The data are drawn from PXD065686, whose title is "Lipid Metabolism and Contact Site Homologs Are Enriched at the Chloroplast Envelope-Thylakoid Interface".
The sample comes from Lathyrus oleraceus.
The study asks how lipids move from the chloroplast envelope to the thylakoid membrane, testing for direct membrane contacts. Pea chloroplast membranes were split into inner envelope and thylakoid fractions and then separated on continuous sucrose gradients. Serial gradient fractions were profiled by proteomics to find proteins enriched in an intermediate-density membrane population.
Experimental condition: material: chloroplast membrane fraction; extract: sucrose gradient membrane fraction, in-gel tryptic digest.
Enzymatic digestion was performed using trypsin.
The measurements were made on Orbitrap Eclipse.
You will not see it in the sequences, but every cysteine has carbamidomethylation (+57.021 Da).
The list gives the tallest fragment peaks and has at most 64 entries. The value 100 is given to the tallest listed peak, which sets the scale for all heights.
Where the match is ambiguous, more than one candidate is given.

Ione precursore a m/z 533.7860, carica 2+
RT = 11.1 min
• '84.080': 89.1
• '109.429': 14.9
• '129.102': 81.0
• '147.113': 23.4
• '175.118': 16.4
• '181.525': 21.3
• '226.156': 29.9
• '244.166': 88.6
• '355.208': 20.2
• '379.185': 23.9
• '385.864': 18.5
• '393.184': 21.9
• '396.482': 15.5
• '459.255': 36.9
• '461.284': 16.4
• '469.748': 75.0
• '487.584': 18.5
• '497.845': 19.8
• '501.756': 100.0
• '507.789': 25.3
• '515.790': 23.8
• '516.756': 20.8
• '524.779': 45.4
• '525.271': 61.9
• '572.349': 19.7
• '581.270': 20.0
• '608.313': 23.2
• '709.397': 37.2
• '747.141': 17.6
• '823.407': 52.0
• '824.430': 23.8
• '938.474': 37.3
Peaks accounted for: 147.113 = y1; 244.166 = y2; 459.255 = y4; 572.349 = y5; 709.397 = y6; 355.208 = y6++; 824.430 = y7; 938.474 = y8; 608.313 = b5; 823.407 = b7; 129.102 = y1-H2O; 226.156 = y2-H2O; 524.779 = parent-H2O++; 525.271 = parent-NH3++; 84.080 = immonium K-NH3
Proposed peptides:
  KNDHITNPK	confident, 99%
Mods: none | Formula: C45H75N15O15 | Monoisotopic mass: 1065.5567 Da | Precursor error: +0.7 ppm | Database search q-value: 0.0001 | Species: Pisum sativum | Observed mass: 1065.557 Da